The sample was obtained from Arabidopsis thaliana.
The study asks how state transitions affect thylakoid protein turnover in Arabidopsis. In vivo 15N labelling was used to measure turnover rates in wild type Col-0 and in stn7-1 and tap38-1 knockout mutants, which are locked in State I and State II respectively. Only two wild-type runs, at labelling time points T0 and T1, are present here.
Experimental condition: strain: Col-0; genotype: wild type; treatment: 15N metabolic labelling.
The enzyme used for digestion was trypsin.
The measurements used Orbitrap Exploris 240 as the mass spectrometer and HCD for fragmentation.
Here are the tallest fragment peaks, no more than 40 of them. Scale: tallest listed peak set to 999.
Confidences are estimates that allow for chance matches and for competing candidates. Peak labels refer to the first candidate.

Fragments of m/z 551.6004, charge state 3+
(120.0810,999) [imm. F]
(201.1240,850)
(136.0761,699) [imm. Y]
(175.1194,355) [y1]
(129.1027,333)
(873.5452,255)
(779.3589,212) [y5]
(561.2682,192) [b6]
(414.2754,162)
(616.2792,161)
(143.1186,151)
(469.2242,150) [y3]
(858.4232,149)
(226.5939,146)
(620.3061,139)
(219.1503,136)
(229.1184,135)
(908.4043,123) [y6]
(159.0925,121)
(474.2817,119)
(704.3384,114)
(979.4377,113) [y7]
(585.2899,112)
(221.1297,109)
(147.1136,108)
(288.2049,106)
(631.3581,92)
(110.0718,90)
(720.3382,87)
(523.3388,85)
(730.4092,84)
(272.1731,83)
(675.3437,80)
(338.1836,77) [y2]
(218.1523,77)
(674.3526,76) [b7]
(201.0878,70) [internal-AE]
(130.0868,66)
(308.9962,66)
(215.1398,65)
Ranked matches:
- PYTGAALAEYFMYR (prob. 0.99)
Monoisotopic mass: 1651.7705 Da
Error: +5.4 ppm
Bond coverage: 7 of 13
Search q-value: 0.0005
Source protein: ATP synthase subunit alpha, chloroplastic (atpA, P56757)
Location: 240-253
Taxon: Arabidopsis thaliana
Observed mass: 1651.779 Da
Termini: one end was not made by the enzyme